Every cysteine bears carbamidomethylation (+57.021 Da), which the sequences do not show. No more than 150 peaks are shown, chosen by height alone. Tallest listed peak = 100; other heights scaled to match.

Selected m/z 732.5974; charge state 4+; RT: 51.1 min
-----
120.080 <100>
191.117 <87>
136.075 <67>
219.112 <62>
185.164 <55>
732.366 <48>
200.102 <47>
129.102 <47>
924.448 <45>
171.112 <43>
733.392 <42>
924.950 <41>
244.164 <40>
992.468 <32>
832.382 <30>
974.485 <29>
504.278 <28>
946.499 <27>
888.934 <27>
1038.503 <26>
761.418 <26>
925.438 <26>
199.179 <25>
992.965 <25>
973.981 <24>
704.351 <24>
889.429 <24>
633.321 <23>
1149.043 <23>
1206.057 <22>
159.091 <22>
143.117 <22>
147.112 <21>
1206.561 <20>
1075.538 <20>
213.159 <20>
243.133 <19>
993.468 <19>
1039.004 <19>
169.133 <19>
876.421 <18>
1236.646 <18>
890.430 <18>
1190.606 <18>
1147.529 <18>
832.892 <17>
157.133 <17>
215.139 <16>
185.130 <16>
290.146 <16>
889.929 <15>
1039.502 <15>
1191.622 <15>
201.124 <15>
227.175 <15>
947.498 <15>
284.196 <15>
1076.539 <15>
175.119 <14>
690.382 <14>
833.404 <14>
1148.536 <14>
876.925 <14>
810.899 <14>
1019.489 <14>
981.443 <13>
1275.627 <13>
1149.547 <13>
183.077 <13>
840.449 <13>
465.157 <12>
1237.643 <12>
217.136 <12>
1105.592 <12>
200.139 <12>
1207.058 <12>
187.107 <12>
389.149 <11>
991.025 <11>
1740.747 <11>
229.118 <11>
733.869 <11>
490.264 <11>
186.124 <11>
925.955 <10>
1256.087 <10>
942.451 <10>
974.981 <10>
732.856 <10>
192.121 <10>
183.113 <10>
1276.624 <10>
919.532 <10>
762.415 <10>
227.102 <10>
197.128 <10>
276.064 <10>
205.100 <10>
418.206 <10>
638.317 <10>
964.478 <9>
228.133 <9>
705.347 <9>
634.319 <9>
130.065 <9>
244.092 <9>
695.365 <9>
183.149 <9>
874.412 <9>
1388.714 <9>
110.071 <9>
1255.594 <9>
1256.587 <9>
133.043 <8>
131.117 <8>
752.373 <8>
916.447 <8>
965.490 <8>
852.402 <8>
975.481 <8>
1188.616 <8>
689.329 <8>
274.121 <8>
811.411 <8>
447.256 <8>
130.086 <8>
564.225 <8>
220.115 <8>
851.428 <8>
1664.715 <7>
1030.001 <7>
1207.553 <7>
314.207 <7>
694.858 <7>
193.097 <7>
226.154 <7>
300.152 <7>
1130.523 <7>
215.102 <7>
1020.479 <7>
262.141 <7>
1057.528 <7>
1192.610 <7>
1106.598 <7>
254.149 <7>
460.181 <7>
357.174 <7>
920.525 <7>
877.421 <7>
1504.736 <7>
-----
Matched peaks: 147.11 = y1+, 262.14 = y2+, 447.26 = y4+, 504.28 = y5+, 633.32 = y6+, 704.35 = y7+, 1019.49 = y9+, 1147.53 = y10+, 1275.63 = y11+, 638.32 = y11++, 1388.71 = y12+, 694.86 = y12++, 752.37 = y13++, 832.38 = y14++, 888.93 = y15++, 924.45 = y16++, 973.98 = y17++, 1038.50 = y18++, 1206.06 = y21++, 1255.59 = y22++, 219.11 = b2+, 290.15 = b3+, 418.21 = b4+, 689.33 = b7+, 981.44 = b9+, 129.10 = y1-H2O+, 130.09 = y1-NH3+, 187.11 = y3-NH3++, 1130.52 = y10-NH3+, 1030.00 = y18-NH3++, 191.12 = a2+, 143.12 = internal VA-CO, 157.13 = internal AL-CO, 171.11 = internal VA, 185.13 = internal AL, 186.12 = internal GK, 200.10 = internal AQ, 200.14 = internal QV-CO, 201.12 = internal EV-CO, 215.10 = internal VD, 228.13 = internal QV, 229.12 = internal EV, 244.09 = internal EGG, 274.12 = internal LC, 276.06 = internal CD, 284.20 = internal VAL, 300.15 = internal EVA, 389.15 = internal LCD, 460.18 = internal ALCD, 465.16 = internal DGYE, 120.08 = imm(F), 133.04 = imm(C(cam)), 136.08 = imm(Y), 159.09 = imm(W), 192.12 = a2+ 13C, 220.12 = b2+ 13C, 634.32 = y6+ 13C, 695.37 = y12++ 13C, 889.43 = y15++ 13C, 889.93 = y15++ 13C2, 890.43 = y15++ 13C3, 924.95 = y16++ 13C, 974.49 = y17++ 13C, 974.98 = y17++ 13C2, 975.48 = y17++ 13C3, 1039.00 = y18++ 13C, 1039.50 = y18++ 13C2, 1148.54 = y10+ 13C, 1149.55 = y10+ 13C2, 1206.56 = y21++ 13C, 1207.06 = y21++ 13C2, 1207.55 = y21++ 13C3, 1256.09 = y22++ 13C, 1256.59 = y22++ 13C2, 1276.62 = y11+ 13C
Putative IDs:
- AFAQVDGYEVALCDIKQEWAEGGKDK: fairly high, 90%
Modified residues: only the fixed ones
Chemical formula: C129H195N33O43S
Precursor mass error: -6.9 ppm
Cleavages seen: 21 of 25
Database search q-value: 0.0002
Residues whose order the peaks leave open: A1-F2, D6-G7, E18-W19, G23-K24

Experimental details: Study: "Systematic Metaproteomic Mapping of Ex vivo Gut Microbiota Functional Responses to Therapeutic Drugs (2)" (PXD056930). Conditions of this sample: organism: human gut metagenome; material: feces (ex vivo cultured gut microbiota). Digested with trypsin. Acquired on Orbitrap Exploris 480 with HCD.